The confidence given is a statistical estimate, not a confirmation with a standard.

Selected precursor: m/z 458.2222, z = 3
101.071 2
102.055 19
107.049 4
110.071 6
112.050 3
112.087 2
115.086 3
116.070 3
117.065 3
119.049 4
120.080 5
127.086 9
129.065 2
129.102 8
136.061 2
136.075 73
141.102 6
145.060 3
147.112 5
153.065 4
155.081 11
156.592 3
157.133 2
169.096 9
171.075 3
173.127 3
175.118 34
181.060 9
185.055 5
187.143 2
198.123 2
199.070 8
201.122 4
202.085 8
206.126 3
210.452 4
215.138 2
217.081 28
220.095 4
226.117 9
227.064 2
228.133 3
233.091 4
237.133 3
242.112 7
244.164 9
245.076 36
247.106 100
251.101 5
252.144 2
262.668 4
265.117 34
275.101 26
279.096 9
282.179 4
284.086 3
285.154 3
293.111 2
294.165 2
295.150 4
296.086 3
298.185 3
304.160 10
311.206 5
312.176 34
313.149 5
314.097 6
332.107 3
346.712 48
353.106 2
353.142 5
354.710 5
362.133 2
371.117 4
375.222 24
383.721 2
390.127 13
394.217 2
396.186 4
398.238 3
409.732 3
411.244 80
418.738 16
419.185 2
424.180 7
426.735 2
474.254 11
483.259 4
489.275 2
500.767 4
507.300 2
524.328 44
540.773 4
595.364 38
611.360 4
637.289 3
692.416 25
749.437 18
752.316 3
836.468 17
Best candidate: EYDESGPAIVHR
Est. probability: 0.99
Close rivals: none in contention
Elemental formula: C59H89N17O21 | Monoisotopic mass: 1371.6419 Da | Error: +2.1 ppm | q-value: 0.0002 | Termini: one end was not made by the enzyme
Fragment assignments: 102.06: a1+, 110.07: H immonium, 112.09: R-NH3 immonium, 117.07: int. SG-CO, 127.09: int. GP-CO, 136.08: Y immonium, 141.10: int. PA-CO, 145.06: int. SG, 155.08: int. GP, 156.59: y2++, 169.10: int. PA, 175.12: y1+, 199.07: int. ES-H2O, 206.13: y3++, 217.08: int. ES, 226.12: int. GPA, 227.06: int. DE-H2O, 237.13: int. VH, 242.11: int. SGP, 245.08: int. DE, 251.10: int. YD-CO, 262.67: y4++, 265.12: a2+, 275.10: b2-H2O+, 279.10: int. YD, 282.18: int. PAI, 293.11: b2+, 294.17: y2-H2O+, 295.15: y2-NH3+, 298.19: y5++, 312.18: y2+, 313.15: int. SGPA, 314.10: int. DES-H2O, 332.11: int. DES, 346.71: y6++, 375.22: y7++, 390.13: b3-H2O+, 394.22: y3-NH3+, 409.73: y8-H2O++, 411.24: y3+, 418.74: y8++, 474.25: y9-H2O++, 483.26: y9++, 507.30: y4-NH3+, 524.33: y4+, 540.77: y10++, 595.36: y5+, 692.42: y6+, 749.44: y7+, 836.47: y8+

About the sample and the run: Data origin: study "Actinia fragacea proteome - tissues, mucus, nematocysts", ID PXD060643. organism=Actinia fragacea. The proteins were cleaved with trypsin. Acquisition instrument: Q Exactive HF.